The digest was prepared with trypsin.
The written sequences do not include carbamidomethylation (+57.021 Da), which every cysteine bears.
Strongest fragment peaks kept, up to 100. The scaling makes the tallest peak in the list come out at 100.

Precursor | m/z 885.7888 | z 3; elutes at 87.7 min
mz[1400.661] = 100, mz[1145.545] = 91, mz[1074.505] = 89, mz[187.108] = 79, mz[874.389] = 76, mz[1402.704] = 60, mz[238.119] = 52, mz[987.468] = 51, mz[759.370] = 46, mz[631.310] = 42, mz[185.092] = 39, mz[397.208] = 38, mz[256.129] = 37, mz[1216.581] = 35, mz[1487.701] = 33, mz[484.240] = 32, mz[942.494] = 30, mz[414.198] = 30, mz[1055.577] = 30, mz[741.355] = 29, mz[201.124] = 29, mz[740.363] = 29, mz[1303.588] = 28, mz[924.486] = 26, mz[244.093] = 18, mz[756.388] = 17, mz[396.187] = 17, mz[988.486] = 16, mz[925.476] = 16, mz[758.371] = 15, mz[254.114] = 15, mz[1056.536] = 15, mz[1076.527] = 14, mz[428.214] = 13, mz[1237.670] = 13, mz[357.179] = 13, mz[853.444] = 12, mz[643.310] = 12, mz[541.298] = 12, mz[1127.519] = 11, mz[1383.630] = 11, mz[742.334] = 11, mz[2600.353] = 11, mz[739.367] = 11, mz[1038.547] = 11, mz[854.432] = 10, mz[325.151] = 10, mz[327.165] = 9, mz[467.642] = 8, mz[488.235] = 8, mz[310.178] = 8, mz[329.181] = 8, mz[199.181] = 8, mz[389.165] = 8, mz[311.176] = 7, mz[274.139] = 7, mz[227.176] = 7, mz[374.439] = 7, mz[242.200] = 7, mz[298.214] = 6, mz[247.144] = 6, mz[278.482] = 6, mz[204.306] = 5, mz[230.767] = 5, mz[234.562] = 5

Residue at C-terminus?
Lysine, written K.

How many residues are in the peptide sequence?
25 amino acid residues.

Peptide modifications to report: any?
No modification to report.

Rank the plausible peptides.
SVLSQNEIALLSPSAASLDQFSSYK
Probability correct: 98%
Next best: n/a

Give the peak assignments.
185.092 is internal SP, 187.108 is b(2), 199.181 is internal LL-CO, 201.124 is internal LS, 227.176 is internal LL, 238.119 is internal PSA-H2O, 244.093 is internal NE, 256.129 is internal PSA, 298.214 is internal IAL, 310.178 is y(2), 311.176 is internal LSQ-H2O, 327.165 is internal PSAA, 329.181 is internal LSQ, 357.179 is internal NEI, 397.208 is y(3), 414.198 is internal PSAAS, 428.214 is internal NEIA, 484.240 is y(4), 631.310 is y(5), 643.310 is y(12)-H2O++, 740.363 is b(7)-H2O, 741.355 is b(7)-NH3, 742.334 is y(6)-NH3, 758.371 is b(7), 759.370 is y(6), 853.444 is b(8)-H2O, 854.432 is b(8)-NH3, 874.389 is y(7), 924.486 is b(9)-H2O, 925.476 is b(9)-NH3, 942.494 is b(9), 987.468 is y(8), 988.486 is y(8) isotope, 1038.547 is b(10)-NH3, 1055.577 is b(10), 1074.505 is y(9), 1127.519 is y(10)-H2O, 1145.545 is y(10), 1216.581 is y(11), 1237.670 is b(12)-H2O, 1303.588 is y(12), 1383.630 is y(13)-NH3, 1400.661 is y(13), 1487.701 is y(14)

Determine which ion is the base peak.
For m/z 1400.661, the assignment is y(13): the last 13 residues (PSAASLDQFSSYK), charge 1+.